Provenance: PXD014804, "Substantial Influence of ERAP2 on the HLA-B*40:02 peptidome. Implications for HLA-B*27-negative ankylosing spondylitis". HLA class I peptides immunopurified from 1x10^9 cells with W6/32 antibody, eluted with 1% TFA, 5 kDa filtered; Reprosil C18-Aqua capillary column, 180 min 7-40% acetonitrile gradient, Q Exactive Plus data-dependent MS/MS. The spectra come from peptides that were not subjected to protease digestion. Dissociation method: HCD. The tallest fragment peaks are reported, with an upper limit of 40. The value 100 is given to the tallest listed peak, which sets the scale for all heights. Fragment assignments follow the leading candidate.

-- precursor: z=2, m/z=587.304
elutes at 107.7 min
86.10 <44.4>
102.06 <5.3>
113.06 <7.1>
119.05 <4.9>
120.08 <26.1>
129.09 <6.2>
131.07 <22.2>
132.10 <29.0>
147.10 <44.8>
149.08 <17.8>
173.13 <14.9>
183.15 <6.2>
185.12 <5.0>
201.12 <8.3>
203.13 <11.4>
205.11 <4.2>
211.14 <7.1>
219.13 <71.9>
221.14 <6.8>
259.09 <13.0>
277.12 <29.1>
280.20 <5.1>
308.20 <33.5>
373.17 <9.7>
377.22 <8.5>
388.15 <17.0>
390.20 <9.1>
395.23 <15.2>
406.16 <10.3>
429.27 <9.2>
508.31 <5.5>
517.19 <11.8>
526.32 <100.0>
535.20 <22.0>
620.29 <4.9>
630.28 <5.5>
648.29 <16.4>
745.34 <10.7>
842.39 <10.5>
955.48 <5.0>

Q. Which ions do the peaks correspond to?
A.
132.10	y1+ +L
219.13	y2+ +S
429.27	y4+ +PI
526.32	y5+ +P
259.09	b2+ +EE
406.16	b3+ +F
535.20	b4+ +E
648.29	b5+ +I
745.34	b6+ +P
842.39	b7+ +P
955.48	b8+ +I
201.12	y2-H2O+
508.31	y5-H2O+
388.15	b3-H2O+
517.19	b4-H2O+
630.28	b5-H2O+
102.06	a1+
620.29	a5+
183.15	internal IP-CO
211.14	internal IP
277.12	internal EF
308.20	internal IPP
390.20	internal FEI
395.23	internal PPIS
86.10	Imm-L/I
120.08	Imm-F

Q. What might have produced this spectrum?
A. EEFEIPPISL 99%